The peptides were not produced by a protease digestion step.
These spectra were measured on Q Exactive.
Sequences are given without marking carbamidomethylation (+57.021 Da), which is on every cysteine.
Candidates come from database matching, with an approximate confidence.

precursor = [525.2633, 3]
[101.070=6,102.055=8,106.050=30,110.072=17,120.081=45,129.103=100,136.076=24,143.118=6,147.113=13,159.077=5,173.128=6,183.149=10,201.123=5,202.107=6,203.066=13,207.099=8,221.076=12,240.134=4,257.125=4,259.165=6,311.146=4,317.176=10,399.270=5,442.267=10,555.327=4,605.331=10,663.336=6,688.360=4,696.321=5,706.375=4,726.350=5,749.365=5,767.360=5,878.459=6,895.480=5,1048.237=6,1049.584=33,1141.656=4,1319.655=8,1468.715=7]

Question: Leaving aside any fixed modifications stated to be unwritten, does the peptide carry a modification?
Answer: None.

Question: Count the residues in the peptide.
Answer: It contains 14 residues.

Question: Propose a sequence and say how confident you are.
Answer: KVVDYTTAKEFADS [confident, 99%]

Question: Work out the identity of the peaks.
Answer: 106.050 (y1) | 221.076 (y2) | 696.321 (y6) | 767.360 (y7) | 442.267 (b4) | 605.331 (b5) | 706.375 (b6) | 878.459 (b8) | 1468.715 (b13) | 203.066 (y2-H2O) | 688.360 (b6-H2O) | 726.350 (b13-NH3++) | 102.055 (E immonium) | 120.081 (F immonium) | 136.076 (Y immonium)

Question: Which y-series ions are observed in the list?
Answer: y1, y2, y6 and y7.